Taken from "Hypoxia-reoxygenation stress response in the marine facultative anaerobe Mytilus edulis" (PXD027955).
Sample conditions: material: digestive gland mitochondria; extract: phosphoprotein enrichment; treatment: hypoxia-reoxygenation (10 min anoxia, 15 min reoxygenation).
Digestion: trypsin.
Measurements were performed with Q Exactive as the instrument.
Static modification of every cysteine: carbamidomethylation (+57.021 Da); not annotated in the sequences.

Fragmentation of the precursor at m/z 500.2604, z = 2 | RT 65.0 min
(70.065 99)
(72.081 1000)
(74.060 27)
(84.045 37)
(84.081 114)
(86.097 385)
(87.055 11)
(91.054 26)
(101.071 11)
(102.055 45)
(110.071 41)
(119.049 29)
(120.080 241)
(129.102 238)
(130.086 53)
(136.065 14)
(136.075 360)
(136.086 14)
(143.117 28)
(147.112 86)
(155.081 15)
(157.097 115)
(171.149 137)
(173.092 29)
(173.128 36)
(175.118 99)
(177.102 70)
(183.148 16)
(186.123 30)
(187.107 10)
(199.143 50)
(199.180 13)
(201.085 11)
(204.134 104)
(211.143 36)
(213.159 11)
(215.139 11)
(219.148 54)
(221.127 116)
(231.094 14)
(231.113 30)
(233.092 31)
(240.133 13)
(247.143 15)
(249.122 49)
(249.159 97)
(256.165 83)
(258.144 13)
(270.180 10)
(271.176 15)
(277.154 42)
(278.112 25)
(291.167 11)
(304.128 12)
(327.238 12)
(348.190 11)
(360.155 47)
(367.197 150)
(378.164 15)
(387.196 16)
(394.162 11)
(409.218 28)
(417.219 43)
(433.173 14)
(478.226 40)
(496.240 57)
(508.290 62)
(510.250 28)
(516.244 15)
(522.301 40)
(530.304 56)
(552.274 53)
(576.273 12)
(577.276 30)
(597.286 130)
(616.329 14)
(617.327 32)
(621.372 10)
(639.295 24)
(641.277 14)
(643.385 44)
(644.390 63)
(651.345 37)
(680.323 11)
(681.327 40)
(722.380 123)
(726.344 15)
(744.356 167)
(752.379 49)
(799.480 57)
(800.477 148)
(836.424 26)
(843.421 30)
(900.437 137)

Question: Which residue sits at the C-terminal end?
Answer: The residue is lysine (K).

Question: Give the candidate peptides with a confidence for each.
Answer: VGVFTEYGK (confidence 99%)

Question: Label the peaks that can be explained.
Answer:
72.08,immonium V
136.08,immonium Y
120.08,immonium F
129.10,a2
744.36,y6
367.20,y3
900.44,y8
597.29,y5
221.13,int. FT-CO
157.10,b2
84.08,immonium K-NH3
204.13,y2
147.11,y1
256.17,b3
496.24,y4
219.15,int. VF-CO
130.09,y1-NH3
249.12,int. FT
360.16,int. FTE-H2O
102.06,immonium E
478.23,y4-H2O
84.05,immonium E-H2O
231.11,int. FT-H2O
843.42,y7
186.12,y2-H2O
74.06,immonium T
726.34,y6-H2O
378.16,int. FTE
247.14,int. VF
348.19,int. VFT
394.16,int. TEY
187.11,y2-NH3